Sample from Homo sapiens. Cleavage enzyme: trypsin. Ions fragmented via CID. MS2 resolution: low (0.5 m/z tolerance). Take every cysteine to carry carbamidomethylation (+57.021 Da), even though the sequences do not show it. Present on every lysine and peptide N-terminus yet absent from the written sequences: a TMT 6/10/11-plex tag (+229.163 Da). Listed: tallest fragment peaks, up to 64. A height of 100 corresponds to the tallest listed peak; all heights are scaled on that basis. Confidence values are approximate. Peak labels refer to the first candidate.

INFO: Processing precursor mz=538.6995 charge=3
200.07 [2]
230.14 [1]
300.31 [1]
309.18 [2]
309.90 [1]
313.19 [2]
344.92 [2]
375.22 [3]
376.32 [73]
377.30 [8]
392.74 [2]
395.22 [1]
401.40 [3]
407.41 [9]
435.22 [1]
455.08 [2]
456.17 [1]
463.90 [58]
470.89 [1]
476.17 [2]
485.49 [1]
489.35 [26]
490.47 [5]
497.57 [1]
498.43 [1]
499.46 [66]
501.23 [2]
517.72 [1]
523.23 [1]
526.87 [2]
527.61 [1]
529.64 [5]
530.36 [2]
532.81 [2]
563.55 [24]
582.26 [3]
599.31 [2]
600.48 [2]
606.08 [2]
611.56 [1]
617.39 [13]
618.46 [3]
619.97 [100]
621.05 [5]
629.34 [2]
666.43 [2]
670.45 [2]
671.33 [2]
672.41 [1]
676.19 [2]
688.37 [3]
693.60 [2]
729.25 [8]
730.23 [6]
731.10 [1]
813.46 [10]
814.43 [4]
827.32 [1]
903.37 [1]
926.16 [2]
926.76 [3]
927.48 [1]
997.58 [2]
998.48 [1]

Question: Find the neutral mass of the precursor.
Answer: Mass (neutral) 1613.077 Da, computed as (m/z − 1.00728) × 3.

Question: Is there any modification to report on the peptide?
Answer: No, none to report.

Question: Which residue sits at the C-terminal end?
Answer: The residue is lysine (K).

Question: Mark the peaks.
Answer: 376.32 y1 +K | 489.35 y2 +L | 617.39 y3 +Q | 309.18 y3++ | 688.37 y4 +A | 401.40 y5++ +L | 813.46 b5 | 407.41 b5++ | 926.76 b6 +L | 463.90 b6++ | 997.58 b7 +A | 499.46 b7++ | 563.55 b8++ +Q | 619.97 b9++ +L | 599.31 y3-H2O | 671.33 y4-NH3 | 377.30 y1 M+1 | 618.46 y3 M+1 | 672.41 y4-NH3 M+1 | 814.43 b5 M+1 | 998.48 b7 M+1

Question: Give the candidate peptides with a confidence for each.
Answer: LLPLFLAQLK - 99%